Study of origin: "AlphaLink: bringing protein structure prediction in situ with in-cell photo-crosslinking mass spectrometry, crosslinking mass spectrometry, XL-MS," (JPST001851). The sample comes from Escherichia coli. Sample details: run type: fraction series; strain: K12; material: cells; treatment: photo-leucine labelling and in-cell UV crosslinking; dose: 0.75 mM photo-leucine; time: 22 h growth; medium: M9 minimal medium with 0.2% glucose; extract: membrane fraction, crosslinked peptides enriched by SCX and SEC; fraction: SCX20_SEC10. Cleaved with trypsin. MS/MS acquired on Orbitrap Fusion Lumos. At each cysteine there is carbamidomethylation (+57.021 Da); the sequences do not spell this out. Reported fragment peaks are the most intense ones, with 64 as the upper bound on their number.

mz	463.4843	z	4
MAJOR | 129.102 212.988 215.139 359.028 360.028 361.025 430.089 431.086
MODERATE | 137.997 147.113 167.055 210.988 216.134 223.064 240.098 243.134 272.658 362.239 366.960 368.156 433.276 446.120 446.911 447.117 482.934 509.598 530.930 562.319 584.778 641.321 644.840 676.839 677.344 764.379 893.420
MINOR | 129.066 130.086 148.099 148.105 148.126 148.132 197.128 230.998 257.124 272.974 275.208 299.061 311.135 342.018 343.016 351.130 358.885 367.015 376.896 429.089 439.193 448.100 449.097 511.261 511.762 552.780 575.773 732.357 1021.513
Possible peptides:
* LEQQALM(ox)KESDEASKK, 0.99
PTMs: oxidation on M7
Monoisotopic mass: 1849.9091 Da
Bond coverage: 13 of 15
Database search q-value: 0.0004
Stretches of unproven order: L1-E2
Marked peaks:
215.14 → a2
129.10 → y1-H2O
764.38 → y7
243.13 → b2
433.28 → y4
677.34 → y6
584.78 → y10++
562.32 → y5
147.11 → y1
362.24 → y3
644.84 → y12-CH4SO++
641.32 → y11++
676.84 → y12++
893.42 → y8
272.66 → y5-H2O++
552.78 → y10-CH4SO++
1021.51 → y9
732.36 → y13-NH3++
275.21 → y2
511.76 → y9++ isotope
511.26 → y9++
130.09 → y1-NH3
575.77 → y10-H2O++